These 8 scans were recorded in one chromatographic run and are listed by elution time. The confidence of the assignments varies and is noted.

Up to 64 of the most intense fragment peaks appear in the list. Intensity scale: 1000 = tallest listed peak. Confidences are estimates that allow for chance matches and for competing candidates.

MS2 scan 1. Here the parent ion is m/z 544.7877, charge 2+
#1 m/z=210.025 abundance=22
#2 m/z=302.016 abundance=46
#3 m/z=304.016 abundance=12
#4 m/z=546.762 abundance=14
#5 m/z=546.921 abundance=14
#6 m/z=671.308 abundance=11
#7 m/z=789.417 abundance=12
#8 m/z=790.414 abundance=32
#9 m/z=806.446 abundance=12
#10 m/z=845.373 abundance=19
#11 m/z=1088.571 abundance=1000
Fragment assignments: no ion series assigned
Likeliest peptide: no peptide assigned

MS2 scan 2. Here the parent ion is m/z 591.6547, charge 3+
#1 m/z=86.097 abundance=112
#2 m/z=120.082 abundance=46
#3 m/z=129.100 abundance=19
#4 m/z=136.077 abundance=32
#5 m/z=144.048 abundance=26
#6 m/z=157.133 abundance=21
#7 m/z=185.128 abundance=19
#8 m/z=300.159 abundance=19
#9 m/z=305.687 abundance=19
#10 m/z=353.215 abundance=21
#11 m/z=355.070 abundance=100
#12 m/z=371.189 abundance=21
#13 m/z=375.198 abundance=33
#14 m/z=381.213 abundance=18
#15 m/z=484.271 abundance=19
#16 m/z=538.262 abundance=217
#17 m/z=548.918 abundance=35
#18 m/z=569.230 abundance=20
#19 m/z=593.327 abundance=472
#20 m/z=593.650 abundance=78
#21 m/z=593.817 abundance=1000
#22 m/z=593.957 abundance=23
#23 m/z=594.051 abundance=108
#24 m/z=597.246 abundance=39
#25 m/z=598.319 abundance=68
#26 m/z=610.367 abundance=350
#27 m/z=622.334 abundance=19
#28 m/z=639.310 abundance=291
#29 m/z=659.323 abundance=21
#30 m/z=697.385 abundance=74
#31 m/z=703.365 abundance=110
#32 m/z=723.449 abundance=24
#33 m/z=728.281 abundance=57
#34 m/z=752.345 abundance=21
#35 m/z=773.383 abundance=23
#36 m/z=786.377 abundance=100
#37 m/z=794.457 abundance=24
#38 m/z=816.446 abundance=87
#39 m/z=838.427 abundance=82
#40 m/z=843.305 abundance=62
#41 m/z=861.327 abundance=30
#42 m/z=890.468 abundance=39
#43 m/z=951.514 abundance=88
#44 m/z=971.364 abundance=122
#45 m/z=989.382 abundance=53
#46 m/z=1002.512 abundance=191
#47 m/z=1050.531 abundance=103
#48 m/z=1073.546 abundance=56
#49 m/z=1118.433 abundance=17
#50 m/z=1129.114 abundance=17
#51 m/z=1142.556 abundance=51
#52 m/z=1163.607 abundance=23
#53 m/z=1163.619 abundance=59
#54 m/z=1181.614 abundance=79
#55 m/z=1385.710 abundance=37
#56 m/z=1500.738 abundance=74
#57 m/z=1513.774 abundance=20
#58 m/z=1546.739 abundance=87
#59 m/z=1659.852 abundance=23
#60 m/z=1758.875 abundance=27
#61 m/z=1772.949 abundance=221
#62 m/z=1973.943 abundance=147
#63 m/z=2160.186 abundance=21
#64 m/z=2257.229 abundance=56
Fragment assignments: no ion series assigned
Likeliest peptide: unassigned

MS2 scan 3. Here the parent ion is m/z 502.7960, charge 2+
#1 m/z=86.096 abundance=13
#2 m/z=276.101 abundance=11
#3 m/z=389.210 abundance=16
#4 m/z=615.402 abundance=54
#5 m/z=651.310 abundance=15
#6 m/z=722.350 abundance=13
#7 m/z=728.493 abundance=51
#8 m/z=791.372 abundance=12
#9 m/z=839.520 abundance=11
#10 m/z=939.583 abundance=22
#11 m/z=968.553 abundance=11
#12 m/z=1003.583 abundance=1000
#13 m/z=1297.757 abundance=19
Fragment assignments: no ion series assigned
Likeliest peptide: no confident match

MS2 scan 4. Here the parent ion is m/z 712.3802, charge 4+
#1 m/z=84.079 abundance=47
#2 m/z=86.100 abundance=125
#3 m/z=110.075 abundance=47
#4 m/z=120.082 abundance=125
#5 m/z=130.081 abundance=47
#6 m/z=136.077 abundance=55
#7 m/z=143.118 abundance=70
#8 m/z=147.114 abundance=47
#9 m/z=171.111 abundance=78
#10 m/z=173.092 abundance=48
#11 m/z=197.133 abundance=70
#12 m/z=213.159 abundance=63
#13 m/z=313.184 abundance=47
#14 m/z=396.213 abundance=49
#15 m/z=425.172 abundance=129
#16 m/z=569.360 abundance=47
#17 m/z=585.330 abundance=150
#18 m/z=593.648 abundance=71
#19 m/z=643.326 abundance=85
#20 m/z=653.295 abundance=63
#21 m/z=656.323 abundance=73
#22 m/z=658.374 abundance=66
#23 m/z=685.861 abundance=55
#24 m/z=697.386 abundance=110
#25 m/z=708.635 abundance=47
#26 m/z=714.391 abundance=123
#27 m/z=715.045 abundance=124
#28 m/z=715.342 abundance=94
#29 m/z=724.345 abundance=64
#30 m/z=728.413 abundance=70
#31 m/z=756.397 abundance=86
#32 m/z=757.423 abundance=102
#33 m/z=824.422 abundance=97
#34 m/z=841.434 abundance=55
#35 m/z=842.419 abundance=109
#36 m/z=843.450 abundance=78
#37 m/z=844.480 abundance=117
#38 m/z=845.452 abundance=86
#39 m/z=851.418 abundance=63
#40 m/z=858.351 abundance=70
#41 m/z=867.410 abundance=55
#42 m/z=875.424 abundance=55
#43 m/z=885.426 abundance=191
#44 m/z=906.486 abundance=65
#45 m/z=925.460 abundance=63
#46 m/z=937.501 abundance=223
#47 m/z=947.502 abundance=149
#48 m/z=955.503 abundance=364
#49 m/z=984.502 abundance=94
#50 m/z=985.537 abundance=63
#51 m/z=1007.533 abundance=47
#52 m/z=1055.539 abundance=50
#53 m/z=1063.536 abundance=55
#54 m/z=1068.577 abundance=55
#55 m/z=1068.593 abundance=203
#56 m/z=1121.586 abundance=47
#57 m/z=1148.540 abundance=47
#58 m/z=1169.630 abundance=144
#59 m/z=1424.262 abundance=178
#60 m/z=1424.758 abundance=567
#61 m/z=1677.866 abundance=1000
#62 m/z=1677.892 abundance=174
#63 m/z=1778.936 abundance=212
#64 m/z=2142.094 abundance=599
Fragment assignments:
* 147.114 = y1
* 697.386 = y6
* 1677.866 = y16
* 1778.936 = y17
* 593.648 = y17 3+
* 906.486 = y26 3+
* 842.419 = b8
* 955.503 = b9
* 1068.593 = b10
* 1169.630 = b11
* 585.330 = b11 2+
* 824.422 = b8-H2O
* 937.501 = b9-H2O
* 173.092 = a2
Likeliest peptide: EAGEKIVDLLTPGNANASQQLKDHVAK
Match probability: 0.90
Next best: none
Formula: C122H204N36O42
Share of listed intensity explained: 36%
Protein match: Potassium binding protein Kbp (ygaU, A0A5E6VZ32)
Stretches of unproven order: A2-D8, P12-L21, K22-A26

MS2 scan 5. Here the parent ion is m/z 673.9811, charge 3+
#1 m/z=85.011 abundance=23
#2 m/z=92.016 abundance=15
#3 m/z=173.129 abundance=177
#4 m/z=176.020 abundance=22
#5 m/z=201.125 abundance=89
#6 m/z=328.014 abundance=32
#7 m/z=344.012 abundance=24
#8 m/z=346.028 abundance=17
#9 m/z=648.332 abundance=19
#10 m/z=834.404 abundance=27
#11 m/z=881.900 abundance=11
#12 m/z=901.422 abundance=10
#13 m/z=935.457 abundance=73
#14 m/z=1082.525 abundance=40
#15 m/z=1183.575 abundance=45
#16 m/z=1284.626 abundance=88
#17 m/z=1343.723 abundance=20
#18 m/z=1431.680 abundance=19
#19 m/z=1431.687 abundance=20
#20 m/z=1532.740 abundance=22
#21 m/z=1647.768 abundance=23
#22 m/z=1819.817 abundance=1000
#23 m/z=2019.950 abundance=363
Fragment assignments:
* 648.332 = y5
* 834.404 = y6
* 935.457 = y7
* 1082.525 = y8
* 1183.575 = y9
* 1284.626 = y10
* 1431.687 = y11
* 1532.740 = y12
* 1647.768 = y13
* 881.900 = y14 2+
* 1819.817 = y15
* 201.125 = b2
* 173.129 = a2
Likeliest peptide: TVGDDTFTTFTWEKTDR
Match probability: 0.95
Next best: none
Formula: C89H130N22O32
Share of listed intensity explained: 75%
Protein match: S-adenosylmethionine synthase (metK, C3K3F5)
Stretches of unproven order: T1-V2, E13-R17

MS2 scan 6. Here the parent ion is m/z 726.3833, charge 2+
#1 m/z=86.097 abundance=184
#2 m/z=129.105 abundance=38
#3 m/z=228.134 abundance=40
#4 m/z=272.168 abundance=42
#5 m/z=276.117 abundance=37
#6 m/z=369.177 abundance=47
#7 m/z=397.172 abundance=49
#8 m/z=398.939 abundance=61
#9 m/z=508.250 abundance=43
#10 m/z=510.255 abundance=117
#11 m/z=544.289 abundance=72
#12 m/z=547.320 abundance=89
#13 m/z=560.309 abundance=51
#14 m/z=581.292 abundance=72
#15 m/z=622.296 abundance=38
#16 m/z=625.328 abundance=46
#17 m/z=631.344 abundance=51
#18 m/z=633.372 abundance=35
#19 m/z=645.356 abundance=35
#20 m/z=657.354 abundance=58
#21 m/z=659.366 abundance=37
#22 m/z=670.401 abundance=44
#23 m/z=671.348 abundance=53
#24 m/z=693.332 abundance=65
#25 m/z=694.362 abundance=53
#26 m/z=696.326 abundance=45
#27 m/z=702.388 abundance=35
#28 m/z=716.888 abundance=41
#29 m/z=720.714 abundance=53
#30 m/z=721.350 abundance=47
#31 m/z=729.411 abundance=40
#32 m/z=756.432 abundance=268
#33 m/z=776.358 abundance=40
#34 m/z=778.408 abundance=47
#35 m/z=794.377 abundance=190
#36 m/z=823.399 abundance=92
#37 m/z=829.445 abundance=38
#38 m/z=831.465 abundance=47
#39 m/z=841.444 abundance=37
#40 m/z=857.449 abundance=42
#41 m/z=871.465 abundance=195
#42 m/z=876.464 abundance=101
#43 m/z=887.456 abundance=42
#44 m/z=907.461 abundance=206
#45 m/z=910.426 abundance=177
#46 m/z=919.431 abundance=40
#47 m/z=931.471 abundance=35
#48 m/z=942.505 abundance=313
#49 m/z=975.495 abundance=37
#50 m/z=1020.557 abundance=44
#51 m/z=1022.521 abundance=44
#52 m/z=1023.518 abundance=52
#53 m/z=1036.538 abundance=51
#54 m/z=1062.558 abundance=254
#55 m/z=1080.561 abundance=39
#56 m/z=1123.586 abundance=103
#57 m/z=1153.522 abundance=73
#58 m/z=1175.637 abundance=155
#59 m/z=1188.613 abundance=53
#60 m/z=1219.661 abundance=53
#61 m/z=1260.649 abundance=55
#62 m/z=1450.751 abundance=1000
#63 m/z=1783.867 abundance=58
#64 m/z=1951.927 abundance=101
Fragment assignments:
* 560.309 = y5
* 756.432 = y7
* 871.465 = y8
* 942.505 = y9
* 397.172 = b4
* 510.255 = b5
* 581.292 = b6
* 696.326 = b7
* 776.358 = b8-NH3
* 369.177 = a4
* 86.097 = imm(L/I)
Likeliest peptide: [Gln->pyro-Glu]-QGDLLADPVSIGQR
Match probability: 0.60
Next best: none

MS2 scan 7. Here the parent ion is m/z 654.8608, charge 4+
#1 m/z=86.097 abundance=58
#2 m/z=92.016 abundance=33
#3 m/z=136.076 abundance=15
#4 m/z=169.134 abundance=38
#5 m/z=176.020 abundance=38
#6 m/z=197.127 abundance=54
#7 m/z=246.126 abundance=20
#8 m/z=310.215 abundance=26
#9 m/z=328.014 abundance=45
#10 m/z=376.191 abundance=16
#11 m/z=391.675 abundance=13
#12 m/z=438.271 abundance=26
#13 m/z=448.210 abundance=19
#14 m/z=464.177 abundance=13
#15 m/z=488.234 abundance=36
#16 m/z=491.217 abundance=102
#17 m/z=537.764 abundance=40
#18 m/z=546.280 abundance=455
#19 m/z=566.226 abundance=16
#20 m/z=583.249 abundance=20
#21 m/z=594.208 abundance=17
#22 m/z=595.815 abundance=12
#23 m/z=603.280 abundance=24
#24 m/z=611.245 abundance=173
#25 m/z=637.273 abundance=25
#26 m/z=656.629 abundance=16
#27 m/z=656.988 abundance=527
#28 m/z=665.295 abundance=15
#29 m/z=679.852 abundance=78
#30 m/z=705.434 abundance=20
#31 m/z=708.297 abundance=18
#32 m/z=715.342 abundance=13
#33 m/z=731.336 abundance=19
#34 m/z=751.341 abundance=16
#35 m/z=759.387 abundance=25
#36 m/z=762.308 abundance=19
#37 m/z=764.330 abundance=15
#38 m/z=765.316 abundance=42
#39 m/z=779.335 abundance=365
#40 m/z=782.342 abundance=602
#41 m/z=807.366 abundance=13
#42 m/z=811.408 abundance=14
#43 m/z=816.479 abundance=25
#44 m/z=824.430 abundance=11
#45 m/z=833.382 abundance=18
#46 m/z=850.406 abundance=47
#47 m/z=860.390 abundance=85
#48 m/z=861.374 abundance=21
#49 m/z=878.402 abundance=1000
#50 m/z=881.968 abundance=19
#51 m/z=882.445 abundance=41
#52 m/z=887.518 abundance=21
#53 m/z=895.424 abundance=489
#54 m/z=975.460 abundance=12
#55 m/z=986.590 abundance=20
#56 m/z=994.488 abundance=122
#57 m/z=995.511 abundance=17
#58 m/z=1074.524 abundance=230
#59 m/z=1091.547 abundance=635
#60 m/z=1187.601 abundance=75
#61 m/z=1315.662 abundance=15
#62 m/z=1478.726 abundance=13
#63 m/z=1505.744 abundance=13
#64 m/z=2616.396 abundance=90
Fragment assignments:
* 816.479 = y7
* 887.518 = y8
* 986.590 = y9
* 1091.547 = b9
* 759.387 = b13 2+
* 1074.524 = b9-NH3
* 537.764 = b9-NH3 2+
* 246.126 = a2
* 86.097 = imm(L/I)
Likeliest peptide: C[Carbamidomethyl]INLLENPHQGQILVAGEELKLK
Match probability: 0.50
Next best: none

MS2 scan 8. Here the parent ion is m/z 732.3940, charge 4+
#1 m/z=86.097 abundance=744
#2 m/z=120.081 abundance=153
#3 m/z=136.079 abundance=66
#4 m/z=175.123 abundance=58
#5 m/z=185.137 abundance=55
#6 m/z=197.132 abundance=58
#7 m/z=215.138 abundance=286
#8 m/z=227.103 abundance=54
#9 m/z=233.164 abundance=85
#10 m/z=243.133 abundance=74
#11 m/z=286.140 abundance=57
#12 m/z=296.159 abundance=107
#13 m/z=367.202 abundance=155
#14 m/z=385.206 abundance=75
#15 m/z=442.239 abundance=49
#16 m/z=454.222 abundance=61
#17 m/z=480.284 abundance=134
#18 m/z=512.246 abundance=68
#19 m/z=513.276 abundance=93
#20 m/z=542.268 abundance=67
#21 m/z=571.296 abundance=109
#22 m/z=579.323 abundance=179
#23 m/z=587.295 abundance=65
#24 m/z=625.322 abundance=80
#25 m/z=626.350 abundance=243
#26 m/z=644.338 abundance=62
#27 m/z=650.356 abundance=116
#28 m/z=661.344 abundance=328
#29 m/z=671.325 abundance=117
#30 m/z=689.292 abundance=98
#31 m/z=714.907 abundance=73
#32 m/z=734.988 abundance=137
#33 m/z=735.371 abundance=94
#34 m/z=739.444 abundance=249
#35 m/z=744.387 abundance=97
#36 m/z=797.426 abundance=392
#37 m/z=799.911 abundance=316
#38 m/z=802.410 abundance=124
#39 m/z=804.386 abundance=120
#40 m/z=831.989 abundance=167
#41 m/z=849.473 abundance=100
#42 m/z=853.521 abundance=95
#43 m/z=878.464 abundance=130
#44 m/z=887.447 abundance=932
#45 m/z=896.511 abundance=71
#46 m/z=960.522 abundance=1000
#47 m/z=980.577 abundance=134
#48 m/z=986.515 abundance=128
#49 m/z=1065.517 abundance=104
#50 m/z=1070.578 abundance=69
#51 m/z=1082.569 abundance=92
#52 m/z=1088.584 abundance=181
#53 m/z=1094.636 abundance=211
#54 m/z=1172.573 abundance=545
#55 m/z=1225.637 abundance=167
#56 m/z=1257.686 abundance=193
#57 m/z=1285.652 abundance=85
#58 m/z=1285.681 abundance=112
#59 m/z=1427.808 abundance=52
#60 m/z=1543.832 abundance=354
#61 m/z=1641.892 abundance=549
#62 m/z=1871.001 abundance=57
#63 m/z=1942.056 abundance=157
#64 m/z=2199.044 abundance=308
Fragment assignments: no ion series assigned
Likeliest peptide: no confident match

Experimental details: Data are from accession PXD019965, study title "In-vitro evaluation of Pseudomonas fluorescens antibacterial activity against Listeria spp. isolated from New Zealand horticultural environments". The sample was obtained from Pseudomonas fluorescens. Pseudomonas fluorescens isolates from an apple packhouse that inhibit Listeria on solid media were profiled by whole-cell lysate proteomics to compare secretion system proteins, especially the type VI secretion system, among strains. Four strains were analysed. Sample conditions: material: cells; medium: BHI broth; time: 24 h growth; extract: whole-cell lysate, tryptic digest. Digestion: trypsin. Source instrument: TripleTOF 6600.